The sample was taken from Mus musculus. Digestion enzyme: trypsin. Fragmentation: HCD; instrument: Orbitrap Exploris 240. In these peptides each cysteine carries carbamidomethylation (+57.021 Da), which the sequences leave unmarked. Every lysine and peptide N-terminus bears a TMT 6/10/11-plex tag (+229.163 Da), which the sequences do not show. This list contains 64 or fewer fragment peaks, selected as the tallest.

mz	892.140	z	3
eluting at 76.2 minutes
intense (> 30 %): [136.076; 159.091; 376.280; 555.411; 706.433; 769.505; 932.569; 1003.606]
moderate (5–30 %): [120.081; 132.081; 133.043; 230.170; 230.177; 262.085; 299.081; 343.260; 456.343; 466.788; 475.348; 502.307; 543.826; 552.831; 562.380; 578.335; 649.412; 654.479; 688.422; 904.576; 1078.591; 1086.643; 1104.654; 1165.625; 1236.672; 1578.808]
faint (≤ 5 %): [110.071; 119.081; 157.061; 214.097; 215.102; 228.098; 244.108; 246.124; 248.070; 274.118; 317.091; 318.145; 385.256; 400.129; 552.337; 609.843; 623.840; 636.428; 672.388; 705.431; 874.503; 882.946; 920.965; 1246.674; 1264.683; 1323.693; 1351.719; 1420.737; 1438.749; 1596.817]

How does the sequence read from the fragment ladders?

With m/z 892.140 and charge 3+, the precursor has a neutral mass of 2673.398 Da.

Take water plus a proton (19.018) as the start and read the y series from the C-terminus:
y1 376.280: +357.262 = K(+229.16)
y2 475.348: +99.068 = V
y3 562.380: +87.032 = S
y4 649.412: +87.032 = S
y5 706.433: +57.021 = G
y7 1078.591: +372.158 = tentatively W + W
y8 1165.625: +87.034 = S
y9 1236.672: +71.047 = A
y10 1323.693: +87.021 = S
Difference between MH+ and the last y ion: 1350.71 = an unread stretch

We read the b series from the N-terminus, starting from a proton (1.007):
b1 343.260: +342.253 = L/I with the terminal +229.16
b2 456.343: +113.083 = L/I
b3 555.411: +99.068 = V
b4 654.479: +99.068 = V
b5 769.505: +115.026 = D
b6 932.569: +163.064 = Y
b7 1003.606: +71.037 = A
b8 1104.654: +101.048 = T
b9 1264.683: +160.029 = C(+57.02)
b10 1351.719: +87.036 = S
b11 1438.749: +87.030 = S
b13 1596.817: +158.068 = a gap that could be A + S, or G + T

What the steps support is LLVVDYATCSSAS[gap 372.158]GSSVK; they leave the rest open. Each L may be isoleucine.

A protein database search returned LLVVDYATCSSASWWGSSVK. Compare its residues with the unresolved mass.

- WW: calculated 372.159, observed 372.158
Peptide mass: 2673.388 Da (calculated).

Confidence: 0.99
Annotation: imm. C(cam) at 133.043; imm. Y at 136.076; imm. W at 159.091; VD internal at 215.102; tag ion at 230.170; WG internal at 244.108; SW-CO internal at 246.124; CS internal at 248.070; TC internal at 262.085; SW internal at 274.118; b(1)+ at 343.260; y(1)+ at 376.280; b(2)+ at 456.343; y(2)+ at 475.348; b(3)+ at 555.411; y(3)+ at 562.380; y(4)+ at 649.412; b(4)+ at 654.479; y(5)-H2O+ at 688.422; y(5)+ at 706.433; b(5)+ at 769.505; y(6)-H2O+ at 874.503; a(6)+ at 904.576; b(6)+ at 932.569; b(7)+ at 1003.606; y(7)+ at 1078.591; b(8)-H2O+ at 1086.643; b(8)+ at 1104.654; y(8)+ at 1165.625; y(9)+ at 1236.672; b(9)-H2O+ at 1246.674; b(9)+ at 1264.683; y(10)+ at 1323.693; b(10)+ at 1351.719; b(11)-H2O+ at 1420.737; b(11)+ at 1438.749; b(13)-H2O+ at 1578.808; b(13)+ at 1596.817